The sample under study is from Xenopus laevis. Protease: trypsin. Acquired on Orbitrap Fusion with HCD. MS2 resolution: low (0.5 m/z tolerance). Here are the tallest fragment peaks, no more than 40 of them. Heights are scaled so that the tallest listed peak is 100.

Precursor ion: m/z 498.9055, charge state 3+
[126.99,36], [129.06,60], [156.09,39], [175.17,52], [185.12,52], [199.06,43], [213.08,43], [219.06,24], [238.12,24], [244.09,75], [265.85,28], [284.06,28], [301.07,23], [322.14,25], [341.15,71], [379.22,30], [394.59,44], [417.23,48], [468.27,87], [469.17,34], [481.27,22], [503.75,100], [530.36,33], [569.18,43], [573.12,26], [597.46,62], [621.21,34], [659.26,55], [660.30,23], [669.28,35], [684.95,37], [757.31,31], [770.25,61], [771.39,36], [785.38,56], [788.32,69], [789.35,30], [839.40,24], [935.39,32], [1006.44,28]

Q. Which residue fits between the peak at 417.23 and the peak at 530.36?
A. Observed difference: 113.13. Matching residue: leucine or isoleucine (L/I). Residue mass: 113.08.

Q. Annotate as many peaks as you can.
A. y1 +R = 175.17, y3 +KN = 417.23, y4 +L = 530.36, y4 2+ = 265.85, y5 +E = 659.26, y6 +E = 788.32, y6 2+ = 394.59, y7 +F = 935.39, y7 2+ = 468.27, y8 +A = 1006.44, y8 2+ = 503.75, y9 2+ +M = 569.18, b3 +GNE = 301.07, b3-NH3 = 284.06, y5 isotope = 660.30, y6 isotope = 789.35

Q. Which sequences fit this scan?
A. {"GNEGMAFEELKNR": "very strong, 99%"}

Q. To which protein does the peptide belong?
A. Replication protein A 32 kDa subunit-A (rpa2-a, Q6IP18), residues 227 to 239 (other genes whose proteins hold it: 2).